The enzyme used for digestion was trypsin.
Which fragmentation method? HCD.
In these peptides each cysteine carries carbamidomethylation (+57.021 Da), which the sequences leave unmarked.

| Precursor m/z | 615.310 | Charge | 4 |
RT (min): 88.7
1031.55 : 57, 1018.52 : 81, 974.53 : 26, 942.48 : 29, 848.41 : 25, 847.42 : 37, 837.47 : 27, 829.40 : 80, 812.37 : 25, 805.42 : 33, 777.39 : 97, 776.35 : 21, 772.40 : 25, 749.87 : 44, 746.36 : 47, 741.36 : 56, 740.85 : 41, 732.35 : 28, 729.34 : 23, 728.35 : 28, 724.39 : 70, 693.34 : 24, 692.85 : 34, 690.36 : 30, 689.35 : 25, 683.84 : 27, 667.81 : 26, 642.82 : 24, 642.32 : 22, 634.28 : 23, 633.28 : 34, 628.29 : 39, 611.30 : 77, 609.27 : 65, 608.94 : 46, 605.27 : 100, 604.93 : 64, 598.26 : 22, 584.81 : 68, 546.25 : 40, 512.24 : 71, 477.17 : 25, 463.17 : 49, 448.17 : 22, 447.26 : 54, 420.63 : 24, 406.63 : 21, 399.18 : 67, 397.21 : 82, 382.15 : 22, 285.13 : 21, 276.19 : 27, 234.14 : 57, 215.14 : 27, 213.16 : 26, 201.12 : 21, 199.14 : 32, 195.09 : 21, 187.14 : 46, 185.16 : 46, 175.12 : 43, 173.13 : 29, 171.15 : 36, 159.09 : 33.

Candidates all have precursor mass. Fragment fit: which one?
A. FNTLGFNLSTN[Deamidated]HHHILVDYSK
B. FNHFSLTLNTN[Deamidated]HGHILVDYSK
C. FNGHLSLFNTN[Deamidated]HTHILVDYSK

B
b and y ions matched to peaks: 7 for A, 17 for B and 7 for C.

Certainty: 98%
Interpreted peaks:
* 173.13 = int(SL-CO)
* 185.16 = int(LV-CO)
* 187.14 = int(LT-CO)
* 195.09 = int(HG)
* 201.12 = int(SL)
* 213.16 = int(LV)
* 215.14 = int(LT)
* 234.14 = y2
* 285.13 = int(HF)
* 382.15 = b3-NH3
* 397.21 = y3
* 399.18 = b3
* 512.24 = y4
* 546.25 = b4
* 584.81 = y10^2+
* 611.30 = y5
* 633.28 = b5
* 642.32 = y11^2+
* 642.82 = y11^2+ M+1
* 683.84 = y12-H2O^2+
* 692.85 = y12^2+
* 724.39 = y6
* 728.35 = b6-H2O
* 729.34 = b6-NH3
* 740.85 = y13-H2O^2+
* 741.36 = y13-NH3^2+
* 746.36 = b6
* 749.87 = y13^2+
* 829.40 = b7-H2O
* 837.47 = y7
* 847.42 = b7
* 848.41 = y15-NH3^2+
* 942.48 = b8-H2O
* 974.53 = y8
* 1031.55 = y9